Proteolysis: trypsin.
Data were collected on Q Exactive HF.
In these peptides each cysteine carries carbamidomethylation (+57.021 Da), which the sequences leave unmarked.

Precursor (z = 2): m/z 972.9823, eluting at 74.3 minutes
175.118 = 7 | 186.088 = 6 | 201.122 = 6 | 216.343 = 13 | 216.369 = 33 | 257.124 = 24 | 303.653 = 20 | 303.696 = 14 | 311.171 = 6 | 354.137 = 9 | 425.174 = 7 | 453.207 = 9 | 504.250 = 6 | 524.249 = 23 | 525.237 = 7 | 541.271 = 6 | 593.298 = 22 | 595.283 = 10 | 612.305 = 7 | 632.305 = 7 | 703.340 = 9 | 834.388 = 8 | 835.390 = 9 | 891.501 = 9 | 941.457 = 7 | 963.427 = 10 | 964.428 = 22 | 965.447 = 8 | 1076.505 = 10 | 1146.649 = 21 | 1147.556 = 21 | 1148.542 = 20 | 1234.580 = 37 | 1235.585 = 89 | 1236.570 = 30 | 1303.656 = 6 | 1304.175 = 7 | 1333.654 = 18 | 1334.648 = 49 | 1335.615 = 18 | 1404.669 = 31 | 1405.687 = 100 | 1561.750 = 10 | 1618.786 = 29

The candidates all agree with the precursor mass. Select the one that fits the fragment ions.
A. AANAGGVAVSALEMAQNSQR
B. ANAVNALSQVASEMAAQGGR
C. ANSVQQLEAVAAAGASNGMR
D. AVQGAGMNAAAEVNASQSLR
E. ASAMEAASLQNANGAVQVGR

Answer: A (AANAGGVAVSALEMAQNSQR). Matched fragment ions of the b and y series: 14 for A, 6 for B, 4 for C, 1 for D and 1 for E.

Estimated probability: 99%
Fragment matches: 175.118 is y1; 504.250 is y4; 632.305 is y5; 703.340 is y6; 834.388 is y7; 963.427 is y8; 1076.505 is y9; 1147.556 is y10; 1234.580 is y11; 1333.654 is y12; 1404.669 is y13; 257.124 is b3; 541.271 is b7; 612.305 is b8; 425.174 is b6-NH3; 524.249 is b7-NH3; 595.283 is b8-NH3; 186.088 is int AGG